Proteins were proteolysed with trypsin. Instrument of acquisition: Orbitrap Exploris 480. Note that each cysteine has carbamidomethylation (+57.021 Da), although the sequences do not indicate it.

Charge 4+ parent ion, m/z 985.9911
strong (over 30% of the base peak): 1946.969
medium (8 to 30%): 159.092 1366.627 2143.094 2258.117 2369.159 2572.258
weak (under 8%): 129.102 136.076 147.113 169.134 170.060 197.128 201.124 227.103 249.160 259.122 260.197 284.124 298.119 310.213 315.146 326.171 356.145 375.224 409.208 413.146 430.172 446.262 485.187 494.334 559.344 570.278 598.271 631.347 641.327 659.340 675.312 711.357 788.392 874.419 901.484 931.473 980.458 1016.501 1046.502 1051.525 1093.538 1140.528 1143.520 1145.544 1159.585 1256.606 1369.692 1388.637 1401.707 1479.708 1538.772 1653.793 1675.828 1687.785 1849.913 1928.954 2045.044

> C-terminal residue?
Lysine, i.e. K.

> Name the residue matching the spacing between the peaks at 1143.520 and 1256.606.
That is a gap of 113.086, so it matches leucine or isoleucine (L/I) (residue mass 113.084).

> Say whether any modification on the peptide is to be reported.
None.

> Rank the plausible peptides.
YLGPEVPEEELIWQDPVPPVDHELIDEQDIADLK, 99%

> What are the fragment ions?
129.102 y1-H2O, 136.076 immonium Y, 147.113 y1, 159.092 immonium W, 169.134 int VP-CO, 197.128 int VP, 227.103 int PE, 249.160 a2, 260.197 y2, 284.124 int GPE, 315.146 int WQ, 326.171 int PEV, 356.145 int PEE, 375.224 y3, 409.208 int DPVP, 430.172 int WQD, 446.262 y4, 485.187 int PEEE, 559.344 y5, 598.271 int PEEEL, 631.347 a6, 641.327 b6-H2O, 659.340 b6, 675.312 int PPVDHE, 711.357 int PEEELI, 931.473 y8, 1046.502 y9, 1143.520 b10, 1159.585 y10, 1256.606 b11, 1369.692 b12, 1401.707 y12, 1538.772 y13, 1653.793 y14, 1849.913 y16, 1928.954 y17-H2O, 1946.969 y17, 2143.094 y19, 2258.117 y20, 2369.159 y21-NH3, 2572.258 y22